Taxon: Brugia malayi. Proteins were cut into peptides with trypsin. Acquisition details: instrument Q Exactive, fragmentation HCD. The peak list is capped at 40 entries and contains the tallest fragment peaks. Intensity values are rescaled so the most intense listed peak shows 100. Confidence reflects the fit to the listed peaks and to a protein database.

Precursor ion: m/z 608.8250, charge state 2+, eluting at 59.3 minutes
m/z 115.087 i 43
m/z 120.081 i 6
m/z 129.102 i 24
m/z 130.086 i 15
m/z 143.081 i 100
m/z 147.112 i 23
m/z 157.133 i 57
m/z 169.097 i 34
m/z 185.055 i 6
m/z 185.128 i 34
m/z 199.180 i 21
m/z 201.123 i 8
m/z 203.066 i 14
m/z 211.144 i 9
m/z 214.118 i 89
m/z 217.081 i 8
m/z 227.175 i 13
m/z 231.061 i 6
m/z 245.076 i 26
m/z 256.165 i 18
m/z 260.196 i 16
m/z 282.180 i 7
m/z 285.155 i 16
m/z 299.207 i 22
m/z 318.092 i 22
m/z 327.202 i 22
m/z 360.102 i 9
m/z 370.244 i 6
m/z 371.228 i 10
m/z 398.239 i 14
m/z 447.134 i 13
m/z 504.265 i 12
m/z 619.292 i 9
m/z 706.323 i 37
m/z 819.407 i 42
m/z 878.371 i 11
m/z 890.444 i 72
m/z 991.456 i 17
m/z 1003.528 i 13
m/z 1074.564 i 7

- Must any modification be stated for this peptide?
  Modifications to report: none.

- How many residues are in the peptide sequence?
  Length: 12 residues.

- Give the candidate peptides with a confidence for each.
  AAAIALSDDELK
Confidence in the match: almost certain
Runners-up: none close

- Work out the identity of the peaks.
  147.112	y_1
260.196	y_2
504.265	y_4
619.292	y_5
706.323	y_6
819.407	y_7
890.444	y_8
1003.528	y_9
1074.564	y_10
143.081	b_2
214.118	b_3
327.202	b_4
398.239	b_5
129.102	y_1-H2O
130.086	y_1-NH3
371.228	y_3-H2O
115.087	a_2
299.207	a_4
370.244	a_5
157.133	int(AI-CO)
185.055	int(SD-H2O)
185.128	int(AI)
201.123	int(LS)
203.066	int(SD)
217.081	int(DE-CO)
231.061	int(DD)
245.076	int(DE)
256.165	int(AAI)
318.092	int(SDD)
360.102	int(DDE)
447.134	int(SDDE)

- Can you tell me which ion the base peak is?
  m/z 143.081 is identified as b_2, representing the first 2 residues (AA), charge 1+.